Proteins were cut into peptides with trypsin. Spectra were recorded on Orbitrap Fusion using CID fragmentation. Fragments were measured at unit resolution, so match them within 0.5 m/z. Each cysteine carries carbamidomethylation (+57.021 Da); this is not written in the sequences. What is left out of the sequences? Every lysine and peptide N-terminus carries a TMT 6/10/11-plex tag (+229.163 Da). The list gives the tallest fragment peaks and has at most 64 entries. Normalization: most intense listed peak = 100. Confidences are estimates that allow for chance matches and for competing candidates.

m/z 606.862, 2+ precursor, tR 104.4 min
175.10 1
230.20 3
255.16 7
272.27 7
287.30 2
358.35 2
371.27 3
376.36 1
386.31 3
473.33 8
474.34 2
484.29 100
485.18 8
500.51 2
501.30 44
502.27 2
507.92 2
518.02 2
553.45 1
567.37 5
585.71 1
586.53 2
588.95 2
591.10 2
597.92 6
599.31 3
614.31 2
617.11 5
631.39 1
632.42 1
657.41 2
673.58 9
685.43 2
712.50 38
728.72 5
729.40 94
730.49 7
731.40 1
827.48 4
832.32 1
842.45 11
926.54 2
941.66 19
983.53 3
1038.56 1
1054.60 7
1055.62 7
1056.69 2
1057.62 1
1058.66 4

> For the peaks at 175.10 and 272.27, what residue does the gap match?
The match is proline (P): gap 97.17, residue mass 97.05.

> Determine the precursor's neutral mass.
That works out to 1211.709 Da: (m/z − 1.00728) × 2.

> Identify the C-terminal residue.
Arginine, written R.

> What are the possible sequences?
GVDLDIVPR 99%

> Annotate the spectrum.
175.10: y1, 272.27: y2, 371.27: y3, 484.29: y4, 599.31: y5, 712.50: y6, 827.48: y7, 386.31: b2, 501.30: b3, 729.40: b5, 842.45: b6, 941.66: b7, 255.16: y2-NH3, 473.33: a3, 597.92: precursor-H2O^2, 485.18: y4 M+1, 502.27: b3 M+1, 730.49: b5 M+1

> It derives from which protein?
Dolichyl-diphosphooligosaccharide--protein glycosyltransferase subunit 1 (PAPYR_1777, A0ABQ8UTC9), residues 344 to 352.

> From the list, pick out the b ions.
b2, b3, b5, b6 and b7.

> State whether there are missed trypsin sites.
Count: 0.

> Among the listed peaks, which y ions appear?
y1, y2, y3, y4, y5, y6 and y7.